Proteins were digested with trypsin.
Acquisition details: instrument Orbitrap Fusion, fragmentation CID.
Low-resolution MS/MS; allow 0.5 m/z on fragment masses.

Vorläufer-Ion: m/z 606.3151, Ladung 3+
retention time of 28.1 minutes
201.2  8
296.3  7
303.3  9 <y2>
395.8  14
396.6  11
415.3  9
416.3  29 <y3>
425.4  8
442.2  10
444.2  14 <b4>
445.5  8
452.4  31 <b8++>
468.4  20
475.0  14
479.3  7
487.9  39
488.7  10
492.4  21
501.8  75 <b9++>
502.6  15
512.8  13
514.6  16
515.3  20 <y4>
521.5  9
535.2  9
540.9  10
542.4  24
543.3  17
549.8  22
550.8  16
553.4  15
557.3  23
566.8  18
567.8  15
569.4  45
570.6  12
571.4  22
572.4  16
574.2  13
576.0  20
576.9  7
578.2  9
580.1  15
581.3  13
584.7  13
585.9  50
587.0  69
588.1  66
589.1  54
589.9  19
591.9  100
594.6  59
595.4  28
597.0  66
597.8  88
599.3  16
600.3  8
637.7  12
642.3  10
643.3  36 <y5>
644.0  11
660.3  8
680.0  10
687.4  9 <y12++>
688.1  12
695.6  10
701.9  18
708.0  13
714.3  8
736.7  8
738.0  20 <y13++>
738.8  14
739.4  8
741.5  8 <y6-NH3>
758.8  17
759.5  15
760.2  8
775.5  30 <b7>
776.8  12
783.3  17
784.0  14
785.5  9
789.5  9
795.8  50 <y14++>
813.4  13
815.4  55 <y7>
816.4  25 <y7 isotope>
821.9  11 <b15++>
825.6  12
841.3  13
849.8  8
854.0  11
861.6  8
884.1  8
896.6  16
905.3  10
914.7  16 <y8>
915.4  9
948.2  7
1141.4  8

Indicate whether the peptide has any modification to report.
No modifications to list.

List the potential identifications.
INDTHGHQVGDQVLQR
Estimated probability: 0.99

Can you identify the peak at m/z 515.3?
m/z 515.3: y4, the last 4 residues (VLQR), charge 1+.

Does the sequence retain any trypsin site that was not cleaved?
No site was missed.

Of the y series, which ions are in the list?
y2, y3, y4, y5, y7, y8, y12, y13 and y14.